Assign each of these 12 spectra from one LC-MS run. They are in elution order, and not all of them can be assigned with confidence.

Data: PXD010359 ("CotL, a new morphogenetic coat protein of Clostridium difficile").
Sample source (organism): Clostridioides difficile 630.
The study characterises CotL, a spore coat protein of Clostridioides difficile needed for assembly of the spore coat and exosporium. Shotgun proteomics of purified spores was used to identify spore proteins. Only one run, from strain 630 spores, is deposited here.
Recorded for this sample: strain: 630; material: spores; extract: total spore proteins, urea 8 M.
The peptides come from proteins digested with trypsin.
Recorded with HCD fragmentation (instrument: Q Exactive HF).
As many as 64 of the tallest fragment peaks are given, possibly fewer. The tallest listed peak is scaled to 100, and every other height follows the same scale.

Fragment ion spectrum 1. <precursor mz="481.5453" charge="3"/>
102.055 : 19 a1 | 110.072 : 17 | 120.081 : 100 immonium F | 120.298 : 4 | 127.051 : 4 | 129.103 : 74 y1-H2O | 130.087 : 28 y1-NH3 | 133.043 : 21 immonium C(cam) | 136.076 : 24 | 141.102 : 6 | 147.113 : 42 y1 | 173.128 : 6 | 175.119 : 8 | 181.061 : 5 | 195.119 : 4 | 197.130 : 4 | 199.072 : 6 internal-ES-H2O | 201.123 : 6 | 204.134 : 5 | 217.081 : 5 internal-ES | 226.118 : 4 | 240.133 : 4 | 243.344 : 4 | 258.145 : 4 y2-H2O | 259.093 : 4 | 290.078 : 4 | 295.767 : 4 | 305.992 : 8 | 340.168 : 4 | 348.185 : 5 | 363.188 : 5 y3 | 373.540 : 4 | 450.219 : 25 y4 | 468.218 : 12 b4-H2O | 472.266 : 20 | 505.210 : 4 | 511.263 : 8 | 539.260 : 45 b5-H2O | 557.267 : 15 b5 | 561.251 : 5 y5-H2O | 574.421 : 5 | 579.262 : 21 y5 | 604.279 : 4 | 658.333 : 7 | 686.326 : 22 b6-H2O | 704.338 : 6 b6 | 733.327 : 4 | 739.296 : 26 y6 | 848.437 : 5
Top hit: EAREAFC(cam)ESSEK
Est. probability: 99%

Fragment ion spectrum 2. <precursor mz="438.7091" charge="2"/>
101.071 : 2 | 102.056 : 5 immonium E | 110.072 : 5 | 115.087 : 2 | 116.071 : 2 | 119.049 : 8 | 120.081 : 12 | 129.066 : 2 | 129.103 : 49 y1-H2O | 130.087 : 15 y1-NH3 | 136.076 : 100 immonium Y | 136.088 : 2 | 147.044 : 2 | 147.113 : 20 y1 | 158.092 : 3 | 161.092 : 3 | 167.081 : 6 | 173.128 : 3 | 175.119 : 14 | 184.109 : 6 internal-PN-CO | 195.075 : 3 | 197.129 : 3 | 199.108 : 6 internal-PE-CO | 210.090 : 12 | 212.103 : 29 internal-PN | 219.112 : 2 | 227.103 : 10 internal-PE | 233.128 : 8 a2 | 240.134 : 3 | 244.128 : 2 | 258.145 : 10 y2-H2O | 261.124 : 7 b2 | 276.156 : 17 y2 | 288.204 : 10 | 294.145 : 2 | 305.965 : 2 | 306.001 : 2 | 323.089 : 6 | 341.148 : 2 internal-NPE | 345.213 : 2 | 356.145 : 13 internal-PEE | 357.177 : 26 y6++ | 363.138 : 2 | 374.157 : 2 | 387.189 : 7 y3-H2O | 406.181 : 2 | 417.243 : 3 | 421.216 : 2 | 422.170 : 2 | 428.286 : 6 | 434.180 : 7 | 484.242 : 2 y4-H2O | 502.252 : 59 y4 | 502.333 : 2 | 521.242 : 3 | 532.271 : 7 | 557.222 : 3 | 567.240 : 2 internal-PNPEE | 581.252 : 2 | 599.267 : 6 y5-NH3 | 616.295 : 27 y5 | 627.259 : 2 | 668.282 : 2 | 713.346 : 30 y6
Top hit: YPNPEEK
Est. probability: 90%

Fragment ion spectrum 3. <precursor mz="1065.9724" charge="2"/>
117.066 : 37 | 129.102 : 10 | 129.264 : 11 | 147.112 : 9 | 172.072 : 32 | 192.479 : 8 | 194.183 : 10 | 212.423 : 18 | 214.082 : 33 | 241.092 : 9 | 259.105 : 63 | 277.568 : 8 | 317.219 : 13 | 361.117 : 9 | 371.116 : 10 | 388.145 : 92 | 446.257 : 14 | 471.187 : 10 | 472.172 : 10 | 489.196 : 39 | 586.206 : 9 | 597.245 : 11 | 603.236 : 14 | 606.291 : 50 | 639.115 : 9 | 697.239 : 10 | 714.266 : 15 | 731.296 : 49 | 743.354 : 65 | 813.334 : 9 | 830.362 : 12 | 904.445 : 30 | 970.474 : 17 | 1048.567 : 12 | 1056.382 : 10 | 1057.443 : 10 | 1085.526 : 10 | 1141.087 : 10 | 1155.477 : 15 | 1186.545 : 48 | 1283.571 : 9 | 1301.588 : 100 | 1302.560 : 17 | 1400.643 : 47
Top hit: unassigned

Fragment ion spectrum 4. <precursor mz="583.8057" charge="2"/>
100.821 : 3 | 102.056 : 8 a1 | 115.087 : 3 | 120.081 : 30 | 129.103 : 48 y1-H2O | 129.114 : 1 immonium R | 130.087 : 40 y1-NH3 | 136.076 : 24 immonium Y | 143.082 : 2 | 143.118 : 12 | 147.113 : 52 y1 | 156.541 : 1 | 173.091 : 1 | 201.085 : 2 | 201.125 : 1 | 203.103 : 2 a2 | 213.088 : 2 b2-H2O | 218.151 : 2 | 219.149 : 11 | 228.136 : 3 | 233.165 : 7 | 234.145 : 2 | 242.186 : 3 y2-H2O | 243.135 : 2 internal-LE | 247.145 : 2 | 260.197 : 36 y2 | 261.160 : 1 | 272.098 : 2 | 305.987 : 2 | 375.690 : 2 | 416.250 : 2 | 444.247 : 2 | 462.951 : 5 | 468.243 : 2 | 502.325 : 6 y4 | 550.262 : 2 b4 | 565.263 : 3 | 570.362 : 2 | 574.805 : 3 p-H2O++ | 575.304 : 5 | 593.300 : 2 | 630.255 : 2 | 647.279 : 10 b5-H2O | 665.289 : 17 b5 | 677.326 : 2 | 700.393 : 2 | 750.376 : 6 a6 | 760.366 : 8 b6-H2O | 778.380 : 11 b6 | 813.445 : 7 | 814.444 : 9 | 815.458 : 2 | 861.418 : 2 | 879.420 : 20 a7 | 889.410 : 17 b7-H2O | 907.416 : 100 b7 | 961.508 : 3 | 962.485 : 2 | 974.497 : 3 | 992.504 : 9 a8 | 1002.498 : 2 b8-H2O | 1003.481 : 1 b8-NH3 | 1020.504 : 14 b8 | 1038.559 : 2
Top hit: ETYRDLEIK
Est. probability: 85%

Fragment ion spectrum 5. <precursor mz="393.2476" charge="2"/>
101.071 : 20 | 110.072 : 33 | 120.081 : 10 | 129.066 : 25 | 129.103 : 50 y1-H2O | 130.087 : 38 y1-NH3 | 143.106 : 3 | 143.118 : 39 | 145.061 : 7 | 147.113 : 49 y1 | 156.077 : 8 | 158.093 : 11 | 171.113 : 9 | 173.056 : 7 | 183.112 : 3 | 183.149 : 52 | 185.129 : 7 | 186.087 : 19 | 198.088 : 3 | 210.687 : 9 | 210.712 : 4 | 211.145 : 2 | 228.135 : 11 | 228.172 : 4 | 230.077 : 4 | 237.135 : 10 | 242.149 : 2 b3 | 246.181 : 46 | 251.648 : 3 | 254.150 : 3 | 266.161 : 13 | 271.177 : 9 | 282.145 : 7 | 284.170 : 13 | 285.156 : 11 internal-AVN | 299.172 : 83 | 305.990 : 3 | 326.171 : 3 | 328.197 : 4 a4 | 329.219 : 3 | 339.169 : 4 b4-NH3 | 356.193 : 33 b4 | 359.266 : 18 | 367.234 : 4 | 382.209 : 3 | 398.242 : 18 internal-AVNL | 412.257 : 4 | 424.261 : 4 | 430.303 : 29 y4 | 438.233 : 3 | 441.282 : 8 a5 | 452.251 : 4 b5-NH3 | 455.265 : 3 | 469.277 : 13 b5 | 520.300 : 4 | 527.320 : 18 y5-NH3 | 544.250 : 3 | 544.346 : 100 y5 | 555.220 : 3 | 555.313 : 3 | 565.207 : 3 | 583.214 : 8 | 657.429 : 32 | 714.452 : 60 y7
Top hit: AAVNLGLK
Est. probability: 60%

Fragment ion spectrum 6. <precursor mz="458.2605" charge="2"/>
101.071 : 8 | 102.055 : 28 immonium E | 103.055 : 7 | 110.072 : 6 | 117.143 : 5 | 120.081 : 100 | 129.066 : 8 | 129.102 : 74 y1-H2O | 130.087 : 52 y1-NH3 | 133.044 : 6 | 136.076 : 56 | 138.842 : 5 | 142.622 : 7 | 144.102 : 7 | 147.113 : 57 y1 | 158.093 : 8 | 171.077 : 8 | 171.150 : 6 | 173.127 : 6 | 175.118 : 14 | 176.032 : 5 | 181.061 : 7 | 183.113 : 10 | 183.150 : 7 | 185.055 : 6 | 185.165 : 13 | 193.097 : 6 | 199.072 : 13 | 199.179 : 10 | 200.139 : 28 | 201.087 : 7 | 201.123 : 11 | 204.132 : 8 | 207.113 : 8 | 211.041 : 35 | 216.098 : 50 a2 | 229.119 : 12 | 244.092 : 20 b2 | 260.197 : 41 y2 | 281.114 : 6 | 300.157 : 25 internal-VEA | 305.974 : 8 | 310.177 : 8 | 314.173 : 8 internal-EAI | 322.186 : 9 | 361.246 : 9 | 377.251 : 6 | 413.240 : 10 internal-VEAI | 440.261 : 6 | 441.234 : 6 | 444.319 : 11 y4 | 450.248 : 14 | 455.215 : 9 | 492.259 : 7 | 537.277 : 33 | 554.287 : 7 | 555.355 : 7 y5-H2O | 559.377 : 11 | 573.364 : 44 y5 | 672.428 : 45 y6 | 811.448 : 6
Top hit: NEVEAILK
Est. probability: 85%

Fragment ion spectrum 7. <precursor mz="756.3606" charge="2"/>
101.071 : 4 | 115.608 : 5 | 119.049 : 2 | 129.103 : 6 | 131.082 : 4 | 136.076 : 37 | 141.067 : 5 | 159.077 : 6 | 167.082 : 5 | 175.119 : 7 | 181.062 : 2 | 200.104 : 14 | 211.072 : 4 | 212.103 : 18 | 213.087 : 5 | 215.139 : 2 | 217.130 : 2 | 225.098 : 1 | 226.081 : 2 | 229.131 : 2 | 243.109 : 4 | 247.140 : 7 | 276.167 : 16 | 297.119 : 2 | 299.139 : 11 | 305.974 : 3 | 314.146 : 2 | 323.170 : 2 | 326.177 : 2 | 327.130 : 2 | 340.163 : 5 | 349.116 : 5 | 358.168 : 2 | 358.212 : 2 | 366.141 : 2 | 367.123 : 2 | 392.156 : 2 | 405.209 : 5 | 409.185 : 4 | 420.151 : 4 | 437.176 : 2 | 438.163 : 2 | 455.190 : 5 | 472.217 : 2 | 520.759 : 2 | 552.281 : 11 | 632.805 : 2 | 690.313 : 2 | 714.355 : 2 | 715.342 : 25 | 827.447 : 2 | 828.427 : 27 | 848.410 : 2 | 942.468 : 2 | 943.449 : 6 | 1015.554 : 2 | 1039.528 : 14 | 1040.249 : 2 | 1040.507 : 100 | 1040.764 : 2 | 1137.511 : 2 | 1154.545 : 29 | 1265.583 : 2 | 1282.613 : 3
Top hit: not identified

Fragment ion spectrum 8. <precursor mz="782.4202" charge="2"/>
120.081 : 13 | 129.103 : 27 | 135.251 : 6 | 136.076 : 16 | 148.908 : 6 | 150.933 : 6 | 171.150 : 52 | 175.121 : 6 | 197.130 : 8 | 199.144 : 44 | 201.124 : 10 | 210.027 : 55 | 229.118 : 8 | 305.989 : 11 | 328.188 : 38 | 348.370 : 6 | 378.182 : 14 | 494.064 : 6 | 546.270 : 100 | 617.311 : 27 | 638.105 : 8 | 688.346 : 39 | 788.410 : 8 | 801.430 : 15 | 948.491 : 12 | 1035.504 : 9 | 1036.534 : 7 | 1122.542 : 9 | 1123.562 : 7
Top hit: not identified

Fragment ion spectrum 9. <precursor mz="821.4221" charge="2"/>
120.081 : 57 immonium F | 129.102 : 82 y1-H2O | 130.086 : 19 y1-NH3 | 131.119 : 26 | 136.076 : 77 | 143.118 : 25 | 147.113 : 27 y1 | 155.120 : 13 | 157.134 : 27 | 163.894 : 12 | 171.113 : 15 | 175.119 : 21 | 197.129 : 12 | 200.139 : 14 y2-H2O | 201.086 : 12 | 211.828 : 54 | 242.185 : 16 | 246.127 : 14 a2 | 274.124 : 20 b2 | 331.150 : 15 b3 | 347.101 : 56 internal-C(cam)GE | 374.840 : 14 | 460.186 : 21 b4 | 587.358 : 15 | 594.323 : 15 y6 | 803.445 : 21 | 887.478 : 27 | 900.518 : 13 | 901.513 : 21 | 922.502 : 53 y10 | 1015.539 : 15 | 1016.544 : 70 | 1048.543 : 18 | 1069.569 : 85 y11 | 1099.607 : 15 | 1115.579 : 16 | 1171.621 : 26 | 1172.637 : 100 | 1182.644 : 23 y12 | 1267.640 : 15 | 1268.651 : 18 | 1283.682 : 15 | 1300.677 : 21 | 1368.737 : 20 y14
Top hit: LC(cam)GEIFGSALTFGAAK
Est. probability: 90%

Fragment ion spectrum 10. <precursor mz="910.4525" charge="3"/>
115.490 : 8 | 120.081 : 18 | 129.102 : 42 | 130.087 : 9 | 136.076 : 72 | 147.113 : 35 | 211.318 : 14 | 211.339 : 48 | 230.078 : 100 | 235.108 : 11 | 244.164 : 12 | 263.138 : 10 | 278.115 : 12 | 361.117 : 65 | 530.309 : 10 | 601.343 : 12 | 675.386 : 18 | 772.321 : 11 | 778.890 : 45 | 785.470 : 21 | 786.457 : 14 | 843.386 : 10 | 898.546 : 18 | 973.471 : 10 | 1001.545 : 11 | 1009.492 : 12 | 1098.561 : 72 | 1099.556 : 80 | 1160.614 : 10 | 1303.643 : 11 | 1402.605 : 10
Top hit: no peptide assigned

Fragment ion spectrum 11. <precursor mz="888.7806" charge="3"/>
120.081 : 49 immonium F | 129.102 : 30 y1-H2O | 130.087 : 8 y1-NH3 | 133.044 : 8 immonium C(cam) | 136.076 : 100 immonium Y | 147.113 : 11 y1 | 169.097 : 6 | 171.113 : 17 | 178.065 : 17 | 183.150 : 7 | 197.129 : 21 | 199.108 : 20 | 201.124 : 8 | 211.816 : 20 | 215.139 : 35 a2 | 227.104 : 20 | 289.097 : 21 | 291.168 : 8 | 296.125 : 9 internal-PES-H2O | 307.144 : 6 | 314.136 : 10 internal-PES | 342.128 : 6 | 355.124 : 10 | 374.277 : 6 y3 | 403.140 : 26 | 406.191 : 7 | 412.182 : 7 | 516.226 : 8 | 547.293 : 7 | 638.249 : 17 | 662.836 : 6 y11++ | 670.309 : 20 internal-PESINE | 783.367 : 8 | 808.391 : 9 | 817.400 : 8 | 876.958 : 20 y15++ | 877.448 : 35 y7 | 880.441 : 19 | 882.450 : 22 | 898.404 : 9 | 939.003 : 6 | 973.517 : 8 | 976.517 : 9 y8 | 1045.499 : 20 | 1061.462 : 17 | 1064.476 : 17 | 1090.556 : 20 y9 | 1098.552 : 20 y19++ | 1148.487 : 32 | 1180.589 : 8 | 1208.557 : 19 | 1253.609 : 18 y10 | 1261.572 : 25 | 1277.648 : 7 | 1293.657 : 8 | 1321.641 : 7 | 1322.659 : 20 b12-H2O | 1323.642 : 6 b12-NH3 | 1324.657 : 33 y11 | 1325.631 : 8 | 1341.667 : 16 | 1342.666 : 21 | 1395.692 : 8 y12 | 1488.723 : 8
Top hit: EIPESINEPIFAAYNVC(cam)DIDKVK
Est. probability: 90%

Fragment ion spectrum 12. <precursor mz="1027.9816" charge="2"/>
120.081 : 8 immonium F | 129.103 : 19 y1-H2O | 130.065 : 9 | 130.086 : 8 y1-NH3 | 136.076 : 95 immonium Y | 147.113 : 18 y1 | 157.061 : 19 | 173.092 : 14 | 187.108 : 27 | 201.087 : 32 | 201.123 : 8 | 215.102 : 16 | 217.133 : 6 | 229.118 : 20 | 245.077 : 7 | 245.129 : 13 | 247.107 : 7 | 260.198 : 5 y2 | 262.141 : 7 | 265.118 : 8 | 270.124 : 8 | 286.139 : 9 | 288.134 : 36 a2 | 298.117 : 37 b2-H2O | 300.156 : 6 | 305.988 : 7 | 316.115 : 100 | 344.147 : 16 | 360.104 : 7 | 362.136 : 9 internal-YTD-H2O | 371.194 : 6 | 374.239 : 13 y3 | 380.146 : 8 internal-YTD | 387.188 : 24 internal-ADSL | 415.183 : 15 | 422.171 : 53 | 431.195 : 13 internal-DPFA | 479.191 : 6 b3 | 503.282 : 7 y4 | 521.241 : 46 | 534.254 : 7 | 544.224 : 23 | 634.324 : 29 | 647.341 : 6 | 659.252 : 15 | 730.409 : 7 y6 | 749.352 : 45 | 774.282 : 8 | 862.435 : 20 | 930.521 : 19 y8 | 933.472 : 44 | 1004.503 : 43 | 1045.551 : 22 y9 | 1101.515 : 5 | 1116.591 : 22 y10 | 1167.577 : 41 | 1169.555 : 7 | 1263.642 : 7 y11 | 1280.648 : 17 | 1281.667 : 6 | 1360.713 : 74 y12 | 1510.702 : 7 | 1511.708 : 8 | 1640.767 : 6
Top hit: EWYTDPFADSLNLENIK
Est. probability: 90%
Likely interfering peptide: AEDVEDDLYAAIDIVC(cam)DK/2 at m/z 1027.47, with b2 201.087, y2 262.141, b3 316.115, b4 415.183, y3 422.171, y4 521.241, b5 544.224, y5 634.324, b6 659.252, y6 749.352, b7 774.282, y7 862.435, y8 933.472, y9 1004.503, y10 1167.577, y11 1280.648, y13 1510.702